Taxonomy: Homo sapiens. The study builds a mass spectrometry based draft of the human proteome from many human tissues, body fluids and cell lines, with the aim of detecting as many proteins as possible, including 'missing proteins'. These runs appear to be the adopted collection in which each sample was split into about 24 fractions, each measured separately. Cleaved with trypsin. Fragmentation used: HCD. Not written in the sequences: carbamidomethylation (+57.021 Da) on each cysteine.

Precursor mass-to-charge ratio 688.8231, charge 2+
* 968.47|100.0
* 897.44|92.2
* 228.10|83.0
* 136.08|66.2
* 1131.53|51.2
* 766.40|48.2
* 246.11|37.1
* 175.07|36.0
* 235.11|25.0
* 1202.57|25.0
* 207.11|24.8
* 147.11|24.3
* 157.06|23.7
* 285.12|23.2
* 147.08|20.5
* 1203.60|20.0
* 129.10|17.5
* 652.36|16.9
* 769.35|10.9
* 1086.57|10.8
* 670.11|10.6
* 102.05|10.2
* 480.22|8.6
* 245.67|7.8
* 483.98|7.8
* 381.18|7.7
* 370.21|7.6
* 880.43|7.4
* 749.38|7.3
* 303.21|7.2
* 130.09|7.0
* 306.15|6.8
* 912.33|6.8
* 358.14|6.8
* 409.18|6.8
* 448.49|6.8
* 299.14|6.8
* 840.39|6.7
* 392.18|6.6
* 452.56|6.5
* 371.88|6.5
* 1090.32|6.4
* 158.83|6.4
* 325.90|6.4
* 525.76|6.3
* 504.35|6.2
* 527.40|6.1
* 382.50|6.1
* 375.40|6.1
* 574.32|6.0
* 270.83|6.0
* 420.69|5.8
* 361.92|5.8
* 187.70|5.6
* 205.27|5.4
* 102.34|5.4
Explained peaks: 129.10 [y1-H2O]; 130.09 [y1-NH3]; 136.08 [imm. Y]; 147.08 [a2]; 147.11 [y1]; 157.06 [b2-H2O]; 175.07 [b2]; 207.11 [int. AY-CO]; 228.10 [b3-H2O]; 235.11 [int. AY]; 246.11 [b3]; 303.21 [y2]; 306.15 [int. AYA]; 381.18 [a4]; 409.18 [b4]; 652.36 [y4]; 749.38 [y5-NH3]; 766.40 [y5]; 897.44 [y6]; 968.47 [y7]; 1131.53 [y8]; 1202.57 [y9]
Best hit: SSAYAMNYWRK
Est. probability: 99%
PTMs: none; Elemental formula: C62H89N17O17S; Monoisotopic mass: 1375.6343 Da; Bonds covered: 8 of 10; Observed mass: 1375.632 Da; Stretches of unproven order: Y8-W9